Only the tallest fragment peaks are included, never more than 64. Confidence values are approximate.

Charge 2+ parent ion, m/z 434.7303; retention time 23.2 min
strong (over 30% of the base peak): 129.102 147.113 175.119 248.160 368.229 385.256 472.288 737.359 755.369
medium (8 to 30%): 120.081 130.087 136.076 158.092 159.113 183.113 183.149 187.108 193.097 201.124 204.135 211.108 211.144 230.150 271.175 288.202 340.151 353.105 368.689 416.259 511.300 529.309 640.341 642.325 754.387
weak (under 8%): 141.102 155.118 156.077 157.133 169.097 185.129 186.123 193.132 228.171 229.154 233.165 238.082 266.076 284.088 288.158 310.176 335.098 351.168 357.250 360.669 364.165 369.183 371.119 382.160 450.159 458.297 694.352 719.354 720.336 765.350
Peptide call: IN(-17.03)EGSPLR (prob. 75%); else another sequence or form (prob. 25%)
Neutral mass: 867.446 Da
Annotated peaks: 158.092 -> y1-17, 175.119 -> y1, 183.113 -> a2, 183.149 -> int. PL-28, 193.097 -> b2-18, 211.108 -> b2, 211.144 -> int. PL, 266.076 -> int. N(-17.03)EG-18, 271.175 -> y2-17, 284.088 -> int. N(-17.03)EG, 288.202 -> y2, 340.151 -> b3, 368.229 -> y3-17, 369.183 -> y7-18^2, 371.119 -> int. N(-17.03)EGS, 385.256 -> y3, 472.288 -> y4, 511.300 -> y5-18, 529.309 -> y5, 640.341 -> y6-18, 737.359 -> y7-18, 755.369 -> y7

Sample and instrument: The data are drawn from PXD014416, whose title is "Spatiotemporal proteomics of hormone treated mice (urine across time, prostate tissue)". Sample origin: Mus musculus. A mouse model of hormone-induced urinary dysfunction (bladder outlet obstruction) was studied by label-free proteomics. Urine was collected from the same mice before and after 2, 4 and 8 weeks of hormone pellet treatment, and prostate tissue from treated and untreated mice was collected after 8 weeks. Sample details: material: prostate; treatment: untreated; time: 8 weeks. The digestion used trypsin. Data were collected with HCD fragmentation on Q Exactive.